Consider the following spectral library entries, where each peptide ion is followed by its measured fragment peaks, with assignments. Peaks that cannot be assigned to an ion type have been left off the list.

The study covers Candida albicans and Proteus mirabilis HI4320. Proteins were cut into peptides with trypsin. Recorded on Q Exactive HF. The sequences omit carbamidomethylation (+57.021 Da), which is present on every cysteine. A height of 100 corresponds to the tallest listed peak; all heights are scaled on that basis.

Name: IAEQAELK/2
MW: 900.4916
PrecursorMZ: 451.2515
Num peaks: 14
129.102 100 y_1-H2O
130.087 34 y_1-NH3
147.113 39 y_1
157.133 20 a_2
185.129 12 b_2
242.186 13 y_2-H2O
260.197 24 y_2
311.136 13 internal AEQ-H2O
329.146 14 internal AEQ
371.228 5 y_3-H2O
389.240 8 y_3
460.278 9 y_4
717.383 10 y_6
788.416 19 y_7
Certainty: high, 99%

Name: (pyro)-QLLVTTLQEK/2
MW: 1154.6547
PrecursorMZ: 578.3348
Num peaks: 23
129.102 27 y_1-H2O
130.086 17 y_1-NH3
147.112 28 y_1
185.092 18 internal TT-H2O
185.164 39 internal LV-CO
197.128 25 a_2
201.123 15 internal VT
203.103 17 internal TT
213.161 10 internal LV
225.122 14 b_2
242.149 30 internal LQ
258.144 28 y_2-H2O
276.154 25 y_2
310.211 20 a_3
338.206 37 b_3
386.203 37 y_3-H2O
387.186 37 y_3-NH3
404.213 26 y_3
444.246 14 internal TTLQ
517.299 36 y_4
618.343 29 y_5
719.391 100 y_6
818.453 11 y_7
Certainty: high, 99%